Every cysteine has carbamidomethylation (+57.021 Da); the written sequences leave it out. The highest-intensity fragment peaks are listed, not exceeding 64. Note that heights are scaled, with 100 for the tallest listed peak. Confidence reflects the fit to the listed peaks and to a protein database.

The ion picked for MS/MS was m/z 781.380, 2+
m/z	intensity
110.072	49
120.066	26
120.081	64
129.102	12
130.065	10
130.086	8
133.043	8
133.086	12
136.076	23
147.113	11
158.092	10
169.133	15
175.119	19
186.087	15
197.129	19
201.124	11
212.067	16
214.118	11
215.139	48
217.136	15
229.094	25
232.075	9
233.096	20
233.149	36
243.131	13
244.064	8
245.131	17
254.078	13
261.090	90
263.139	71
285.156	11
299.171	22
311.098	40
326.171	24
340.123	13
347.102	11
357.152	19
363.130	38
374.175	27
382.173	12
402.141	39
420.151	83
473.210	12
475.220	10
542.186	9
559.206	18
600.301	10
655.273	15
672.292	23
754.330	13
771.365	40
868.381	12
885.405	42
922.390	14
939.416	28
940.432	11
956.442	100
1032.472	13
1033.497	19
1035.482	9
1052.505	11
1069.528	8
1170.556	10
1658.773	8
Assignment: NNQSDIVNAIMELT
Chance of being right: 0.99
Mods: none
Elemental formula: C64H108N18O25S
Calculated monoisotopic mass: 1560.7454 Da
Intensity explained: 39%
Backbone bonds with an ion: 10 of 13
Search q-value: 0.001
Observed mass: 1560.745 Da
Order taken from the database: S4-D5, M11-E12
Matched peaks:
y1+ 120.066
b2-NH3+ 212.067
y2-H2O+ 215.139
b2+ 229.094
y2+ 233.149
int VNA 285.156
int NAI 299.171
b3-NH3+ 340.123
b3+ 357.152
int IME 374.175
y4-H2O+ 475.220
b5-NH3+ 542.186
b5+ 559.206
b6-NH3+ 655.273
b6+ 672.292
b7-NH3+ 754.330
b7+ 771.365
b8-NH3+ 868.381
b8+ 885.405
b9-NH3+ 939.416
b9+ 956.442
b10-NH3+ 1052.505
b10+ 1069.528

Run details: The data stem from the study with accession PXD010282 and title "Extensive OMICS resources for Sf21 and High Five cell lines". Species in the dataset: Spodoptera frugiperda and Trichoplusia ni. Recorded for this sample: strain: Sf21; material: cells; extract: tryptic peptides, high pH reversed-phase prefractionated; method: MaxQuant Andromeda peak list, HCD FTMS. Proteins were subjected to digestion with trypsin. Fragment peaks have been charge-reduced to 1+ wherever their charge could be determined.